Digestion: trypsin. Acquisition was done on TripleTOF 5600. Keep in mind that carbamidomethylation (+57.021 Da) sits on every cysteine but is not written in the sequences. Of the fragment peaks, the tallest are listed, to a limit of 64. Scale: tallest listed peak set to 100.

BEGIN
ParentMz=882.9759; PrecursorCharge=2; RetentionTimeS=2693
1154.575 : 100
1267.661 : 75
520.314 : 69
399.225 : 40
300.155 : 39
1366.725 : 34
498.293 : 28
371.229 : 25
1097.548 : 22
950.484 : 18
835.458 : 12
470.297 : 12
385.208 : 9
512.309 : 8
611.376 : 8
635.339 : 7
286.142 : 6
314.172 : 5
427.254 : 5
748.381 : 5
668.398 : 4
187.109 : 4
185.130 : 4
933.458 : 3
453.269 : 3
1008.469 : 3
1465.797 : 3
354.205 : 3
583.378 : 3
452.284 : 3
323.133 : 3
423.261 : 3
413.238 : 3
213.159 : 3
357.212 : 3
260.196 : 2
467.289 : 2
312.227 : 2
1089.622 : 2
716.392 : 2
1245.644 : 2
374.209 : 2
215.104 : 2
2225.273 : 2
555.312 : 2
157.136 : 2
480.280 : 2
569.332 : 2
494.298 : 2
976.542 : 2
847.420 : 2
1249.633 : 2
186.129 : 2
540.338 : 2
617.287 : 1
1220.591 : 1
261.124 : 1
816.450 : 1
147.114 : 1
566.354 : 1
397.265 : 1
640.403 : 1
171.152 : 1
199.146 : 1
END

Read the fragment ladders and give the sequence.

At charge 2+, a precursor m/z of 882.9759 gives a neutral mass of 1763.937 Da.

y series, read from the C-terminus, beginning at water plus a proton (19.018):
y1 147.114: +128.096 = K
y2 260.196: +113.082 = L/I
y3 423.261: +163.065 = Y
y4 520.314: +97.053 = P
y5 635.339: +115.025 = D
y7 835.458: +200.119 = a gap (could be L/I + S, or T + V, in either order)
y8 950.484: +115.026 = D
y9 1097.548: +147.064 = F
y10 1154.575: +57.027 = G
y11 1267.661: +113.086 = L/I
y12 1366.725: +99.064 = V
y13 1465.797: +99.072 = V
End of the y ladder to MH+: 299.15 = a gap (could be L/I + W, in either order)

b ions read from the N-terminal end; the starting point is a proton (1.007):
b2 185.130: +184.123 = a gap (could be A + L/I, in either order)
b3 300.155: +115.025 = D
b4 399.225: +99.070 = V
b5 498.293: +99.068 = V
b6 611.376: +113.083 = L/I
b7 668.398: +57.022 = G
b ion 1245.644: +577.246 = an unread stretch

Combined: <gap 184.123>DVVLGFD<gap 200.119>DPYLK. These steps give only the mass of each gap. Each L may be isoleucine.

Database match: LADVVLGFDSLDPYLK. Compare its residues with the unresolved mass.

- LA: calculated 184.121, observed 184.123
- SL: calculated 200.116, observed 200.119
The peptide's calculated mass is 1763.935 Da.

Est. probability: 0.99
Peaks accounted for: 1154.575 [y10], 1267.661 [y11], 520.314 [y4], 399.225 [b4], 300.155 [b3], 1366.725 [y12], 498.293 [b5], 371.229 [a4], 1097.548 [y9], 950.484 [y8], 835.458 [y7], 470.297 [a5], 385.208 [internal ADVV], 611.376 [b6], 635.339 [y5], 286.142 [internal ADV], 314.172 [internal DVV], 427.254 [internal DVVL], 668.398 [b7], 187.109 [internal DV-CO], 185.130 [b2], 933.458 [y8-NH3], 1465.797 [y13], 583.378 [a6], 423.261 [y3], 213.159 [internal VL], 260.196 [y2], 312.227 [internal VVL], 1245.644 [b12], 374.209 [internal PYL], 215.104 [internal DV], 157.136 [a2], 480.280 [b5-H2O], 261.124 [internal PY], 147.114 [y1], 640.403 [a7], 199.146 [internal VV]